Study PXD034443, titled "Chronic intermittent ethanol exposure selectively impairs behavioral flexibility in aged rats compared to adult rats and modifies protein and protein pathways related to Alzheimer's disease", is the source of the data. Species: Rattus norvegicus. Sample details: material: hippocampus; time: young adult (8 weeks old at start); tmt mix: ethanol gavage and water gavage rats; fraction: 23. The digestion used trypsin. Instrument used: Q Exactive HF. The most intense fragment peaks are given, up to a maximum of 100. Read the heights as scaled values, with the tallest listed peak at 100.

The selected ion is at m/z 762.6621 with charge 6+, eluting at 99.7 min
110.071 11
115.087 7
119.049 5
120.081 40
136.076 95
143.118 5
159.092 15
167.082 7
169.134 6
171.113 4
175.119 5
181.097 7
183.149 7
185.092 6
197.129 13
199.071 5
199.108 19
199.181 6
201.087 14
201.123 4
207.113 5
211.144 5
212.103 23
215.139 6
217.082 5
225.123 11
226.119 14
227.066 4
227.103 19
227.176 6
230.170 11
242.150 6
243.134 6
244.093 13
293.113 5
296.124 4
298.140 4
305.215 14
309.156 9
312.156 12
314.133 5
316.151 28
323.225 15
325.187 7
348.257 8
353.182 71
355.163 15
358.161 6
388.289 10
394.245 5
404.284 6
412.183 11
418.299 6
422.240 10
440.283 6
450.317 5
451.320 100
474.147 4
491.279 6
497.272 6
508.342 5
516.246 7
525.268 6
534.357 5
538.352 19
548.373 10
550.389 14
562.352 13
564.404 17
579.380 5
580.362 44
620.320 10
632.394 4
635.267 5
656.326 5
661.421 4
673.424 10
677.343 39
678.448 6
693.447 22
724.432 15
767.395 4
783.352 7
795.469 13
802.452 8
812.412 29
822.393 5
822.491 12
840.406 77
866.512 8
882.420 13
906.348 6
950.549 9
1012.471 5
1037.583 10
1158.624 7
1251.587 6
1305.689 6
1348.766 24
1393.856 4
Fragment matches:
136.076	immonium Y
201.087	y_2-H2O
296.124	int PSE-H2O
298.140	y_3-H2O
305.215	intact tag
312.156	int PVD
314.133	int PSE
316.151	y_3
355.163	int PQE
358.161	int LED
412.183	int PQEG
491.279	b_2
525.268	int PQEGI
620.320	b_3
635.267	int PSSEAY
677.343	b_4
812.412	a_5
822.393	b_5-H2O
840.406	b_5
1251.587	b_9
Best hit: (tmtpro)-GEEGYPQEGILEDMPVDPSSEAYEMPSEEGYQDYEPEA (0.60)